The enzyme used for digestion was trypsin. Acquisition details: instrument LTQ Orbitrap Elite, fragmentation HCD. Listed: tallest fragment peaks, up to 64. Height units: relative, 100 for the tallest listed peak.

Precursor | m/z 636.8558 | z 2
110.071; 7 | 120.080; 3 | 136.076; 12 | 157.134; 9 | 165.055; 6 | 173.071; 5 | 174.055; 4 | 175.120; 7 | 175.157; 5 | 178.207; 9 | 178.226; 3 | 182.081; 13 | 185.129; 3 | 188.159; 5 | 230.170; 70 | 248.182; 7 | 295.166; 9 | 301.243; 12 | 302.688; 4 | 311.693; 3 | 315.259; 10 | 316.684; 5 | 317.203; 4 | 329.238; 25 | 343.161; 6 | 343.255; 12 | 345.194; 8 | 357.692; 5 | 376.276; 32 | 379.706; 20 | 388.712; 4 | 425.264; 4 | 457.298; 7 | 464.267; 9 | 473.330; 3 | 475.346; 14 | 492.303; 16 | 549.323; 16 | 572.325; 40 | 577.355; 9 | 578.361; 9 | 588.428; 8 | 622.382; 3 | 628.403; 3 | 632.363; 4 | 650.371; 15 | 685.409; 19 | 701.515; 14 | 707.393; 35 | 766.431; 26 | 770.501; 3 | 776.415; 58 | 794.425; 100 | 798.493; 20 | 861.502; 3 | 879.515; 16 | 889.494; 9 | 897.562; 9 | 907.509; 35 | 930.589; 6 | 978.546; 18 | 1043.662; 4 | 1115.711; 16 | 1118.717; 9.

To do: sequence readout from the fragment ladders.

Neutral mass 1271.697 Da (precursor m/z 636.8558, 2+).

b series (read from the N-terminus; start 1.007, a proton):
b1 329.238: +328.231 = V with the terminal +229.16
b2 492.303: +163.065 = Y
b3 549.323: +57.020 = G
b4 650.371: +101.048 = T
b5 707.393: +57.022 = G
b6 794.425: +87.032 = S
b7 907.509: +113.084 = L/I
b8 978.546: +71.037 = A
Mass difference, last b ion to MH+ minus H2O: 276.15 = a mass that would fit L/I + Y

These steps get as far as (tmt)-VYGTGSLA[276.15], leaving the gaps open. Read L as L or I.

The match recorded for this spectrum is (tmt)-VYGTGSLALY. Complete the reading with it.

276.15 = LY (calculated 276.147)
Total: 1271.696 Da calculated, 1271.697 Da from the precursor.

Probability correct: 0.99
Peak identities: Imm-Y (136.076), int LA-CO (157.134), y1 (182.081), int LA (185.129), intact tag (230.170), y2 (295.166), a1 (301.243), b1 (329.238), b2 (492.303), b3 (549.323), b4-H2O (632.363), b4 (650.371), b5 (707.393), a6 (766.431), b6-H2O (776.415), b6 (794.425), a7 (879.515), b7-H2O (889.494), b7 (907.509), b8 (978.546)